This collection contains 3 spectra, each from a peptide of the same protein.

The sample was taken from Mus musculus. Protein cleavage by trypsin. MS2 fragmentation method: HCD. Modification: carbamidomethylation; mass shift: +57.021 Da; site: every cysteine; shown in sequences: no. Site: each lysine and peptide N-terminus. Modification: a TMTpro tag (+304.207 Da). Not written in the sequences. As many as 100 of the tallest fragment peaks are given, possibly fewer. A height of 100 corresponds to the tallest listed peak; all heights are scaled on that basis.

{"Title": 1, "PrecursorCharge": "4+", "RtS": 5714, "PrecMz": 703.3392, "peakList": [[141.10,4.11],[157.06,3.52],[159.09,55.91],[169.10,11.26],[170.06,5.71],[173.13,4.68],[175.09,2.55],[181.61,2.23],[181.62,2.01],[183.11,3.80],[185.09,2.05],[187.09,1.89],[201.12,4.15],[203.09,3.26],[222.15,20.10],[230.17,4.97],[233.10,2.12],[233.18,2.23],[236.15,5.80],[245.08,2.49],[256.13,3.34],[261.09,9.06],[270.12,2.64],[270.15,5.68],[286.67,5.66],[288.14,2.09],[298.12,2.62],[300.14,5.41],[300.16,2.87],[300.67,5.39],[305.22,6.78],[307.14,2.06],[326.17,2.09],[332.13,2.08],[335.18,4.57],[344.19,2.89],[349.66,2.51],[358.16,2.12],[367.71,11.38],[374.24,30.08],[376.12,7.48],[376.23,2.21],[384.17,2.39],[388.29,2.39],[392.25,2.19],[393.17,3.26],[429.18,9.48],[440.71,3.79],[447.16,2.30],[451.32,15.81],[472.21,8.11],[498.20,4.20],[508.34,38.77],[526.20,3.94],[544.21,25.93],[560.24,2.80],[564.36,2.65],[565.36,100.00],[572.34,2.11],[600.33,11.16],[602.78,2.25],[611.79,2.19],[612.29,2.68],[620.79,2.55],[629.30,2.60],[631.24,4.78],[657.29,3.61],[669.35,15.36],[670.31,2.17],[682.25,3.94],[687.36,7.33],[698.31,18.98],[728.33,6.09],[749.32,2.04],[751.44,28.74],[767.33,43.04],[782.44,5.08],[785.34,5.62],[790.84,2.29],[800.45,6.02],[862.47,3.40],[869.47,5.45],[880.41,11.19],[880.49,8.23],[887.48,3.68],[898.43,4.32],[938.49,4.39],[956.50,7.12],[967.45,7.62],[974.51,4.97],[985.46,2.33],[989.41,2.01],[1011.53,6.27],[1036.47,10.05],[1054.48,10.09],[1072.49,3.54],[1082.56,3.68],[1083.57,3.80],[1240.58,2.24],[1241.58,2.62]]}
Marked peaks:
451.32: y1
508.34: y2
565.36: y3
751.44: y4
376.23: y4²⁺
880.49: y5
1011.53: y6
1082.56: y7
472.21: b1
698.31: b3
785.34: b4
898.43: b5
985.46: b6
1072.49: b7
1240.58: b9
367.71: y4-NH3²⁺
862.47: y5-H2O
600.33: b3-H3PO4
687.36: b4-H3PO4
767.33: b4-H2O
800.45: b5-H3PO4
880.41: b5-H2O
887.48: b6-H3PO4
967.45: b6-H2O
974.51: b7-H3PO4
1054.48: b7-H2O
670.31: a3
141.10: internal PA-CO
169.10: internal PA
173.13: internal SL-CO
175.09: internal AM-CO
183.11: internal SL-H2O
185.09: internal SP
201.12: internal SL
203.09: internal AM
233.10: internal ME-CO
245.08: internal ED
256.13: internal SPA
261.09: internal ME
300.14: internal PAM
300.16: internal DLA
332.13: internal AME
358.16: internal EDL
376.12: internal MED
429.18: internal PAME
447.16: internal AMED
544.21: internal PAMED
657.29: internal PAMEDL
159.09: immonium W
305.22: intact tag
1083.57: y7+i
1241.58: b9+i
Call: S[+79.9663]PESLSSPAMEDLAMEWGGK
Estimated probability: 99%

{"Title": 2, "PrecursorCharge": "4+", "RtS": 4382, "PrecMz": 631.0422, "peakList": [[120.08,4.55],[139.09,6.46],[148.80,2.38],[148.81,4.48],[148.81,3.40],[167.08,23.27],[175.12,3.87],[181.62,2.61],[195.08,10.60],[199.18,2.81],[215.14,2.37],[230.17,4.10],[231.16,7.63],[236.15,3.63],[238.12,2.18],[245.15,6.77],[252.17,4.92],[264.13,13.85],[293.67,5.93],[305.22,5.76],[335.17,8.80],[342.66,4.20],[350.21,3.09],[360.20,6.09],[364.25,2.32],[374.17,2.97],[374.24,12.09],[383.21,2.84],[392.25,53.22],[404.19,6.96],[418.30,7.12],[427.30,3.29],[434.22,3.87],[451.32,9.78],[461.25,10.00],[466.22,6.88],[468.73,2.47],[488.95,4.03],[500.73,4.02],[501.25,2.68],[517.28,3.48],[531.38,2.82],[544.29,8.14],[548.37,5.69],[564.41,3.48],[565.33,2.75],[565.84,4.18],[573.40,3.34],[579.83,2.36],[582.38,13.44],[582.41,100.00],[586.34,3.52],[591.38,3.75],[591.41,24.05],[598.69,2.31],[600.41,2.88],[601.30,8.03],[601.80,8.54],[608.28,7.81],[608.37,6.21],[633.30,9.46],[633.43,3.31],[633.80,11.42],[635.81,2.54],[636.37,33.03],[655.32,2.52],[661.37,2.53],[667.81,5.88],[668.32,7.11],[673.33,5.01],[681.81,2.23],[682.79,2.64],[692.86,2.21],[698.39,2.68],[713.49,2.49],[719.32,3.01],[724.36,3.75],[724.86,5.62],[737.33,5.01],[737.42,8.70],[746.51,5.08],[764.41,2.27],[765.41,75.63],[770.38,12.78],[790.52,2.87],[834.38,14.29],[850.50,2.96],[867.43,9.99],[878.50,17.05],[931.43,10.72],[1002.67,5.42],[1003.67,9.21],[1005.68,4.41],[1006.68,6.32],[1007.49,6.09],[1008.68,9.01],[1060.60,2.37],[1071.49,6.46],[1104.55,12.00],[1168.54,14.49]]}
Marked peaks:
175.12: y1
360.20: y3
461.25: y4
608.28: y5
737.33: y6
834.38: y7
931.43: y8
466.22: y8²⁺
392.25: b1
636.37: b3
765.41: b4
878.50: b5
544.29: y5-CH4SO
673.33: y6-CH4SO
719.32: y6-H2O
770.38: y7-CH4SO
867.43: y8-CH4SO
434.22: y8-CH4SO²⁺
500.73: y9-H3PO4²⁺
1071.49: y10-H3PO4
1168.54: y11-H3PO4
633.30: y12-H3PO4²⁺
1060.60: b7-H3PO4
364.25: a1
608.37: a3
737.42: a4
850.50: a5
374.17: internal PFE
120.08: immonium F
305.22: intact tag
633.80: y12-H3PO4²⁺+i
Call: SPFEIIS[+79.9663]PPAS[+79.9663]PPEM[+15.9949]TGQR
Estimated probability: 99%

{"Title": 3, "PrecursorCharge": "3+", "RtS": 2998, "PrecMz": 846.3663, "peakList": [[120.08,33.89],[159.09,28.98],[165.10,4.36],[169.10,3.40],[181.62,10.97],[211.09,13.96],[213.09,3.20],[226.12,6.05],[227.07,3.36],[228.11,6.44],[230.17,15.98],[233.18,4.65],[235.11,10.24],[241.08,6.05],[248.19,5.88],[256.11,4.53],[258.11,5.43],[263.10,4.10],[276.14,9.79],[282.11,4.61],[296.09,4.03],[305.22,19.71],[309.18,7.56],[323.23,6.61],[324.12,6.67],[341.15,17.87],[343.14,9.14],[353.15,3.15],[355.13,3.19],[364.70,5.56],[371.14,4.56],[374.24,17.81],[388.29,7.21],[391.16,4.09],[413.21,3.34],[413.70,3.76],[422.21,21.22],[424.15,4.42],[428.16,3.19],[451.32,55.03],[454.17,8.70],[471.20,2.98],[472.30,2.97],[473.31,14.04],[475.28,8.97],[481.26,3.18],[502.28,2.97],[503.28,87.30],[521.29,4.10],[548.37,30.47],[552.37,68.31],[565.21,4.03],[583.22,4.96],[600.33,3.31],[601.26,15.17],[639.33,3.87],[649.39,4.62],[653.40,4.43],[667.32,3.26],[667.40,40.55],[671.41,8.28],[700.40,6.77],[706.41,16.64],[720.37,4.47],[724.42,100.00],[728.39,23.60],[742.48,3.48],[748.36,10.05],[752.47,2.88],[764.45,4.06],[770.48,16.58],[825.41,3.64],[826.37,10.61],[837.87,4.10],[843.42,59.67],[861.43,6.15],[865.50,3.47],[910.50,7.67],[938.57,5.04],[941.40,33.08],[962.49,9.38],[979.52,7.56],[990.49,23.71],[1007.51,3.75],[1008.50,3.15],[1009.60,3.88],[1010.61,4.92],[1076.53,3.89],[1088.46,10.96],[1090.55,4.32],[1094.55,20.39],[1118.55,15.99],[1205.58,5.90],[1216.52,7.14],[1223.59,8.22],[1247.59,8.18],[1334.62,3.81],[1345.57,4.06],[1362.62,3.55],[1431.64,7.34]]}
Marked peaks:
451.32: y1
552.37: y2
667.40: y3
724.42: y4
910.50: y5
601.26: b2
826.37: b4
941.40: b5
1088.46: b6
1216.52: b7
1345.57: b8
649.39: y3-H2O
706.41: y4-H2O
979.52: y6-H3PO4
1094.55: y7-H3PO4
1223.59: y8-H3PO4
503.28: b2-H3PO4
600.33: b3-H3PO4
728.39: b4-H3PO4
843.42: b5-H3PO4
990.49: b6-H3PO4
1118.55: b7-H3PO4
1247.59: b8-H3PO4
1362.62: b9-H3PO4
226.12: internal PQ
235.11: internal DF-CO
258.11: internal QE
263.10: internal DF
276.14: internal FQ
341.15: internal PQD
391.16: internal QDF
120.08: immonium F
159.09: immonium W
305.22: intact tag
Call: S[+79.9663]EPQDFQEDS[+79.9663]WGDTK
Estimated probability: 99%

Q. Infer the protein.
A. Microtubule-associated protein 1A (Map1a, Q9QYR6).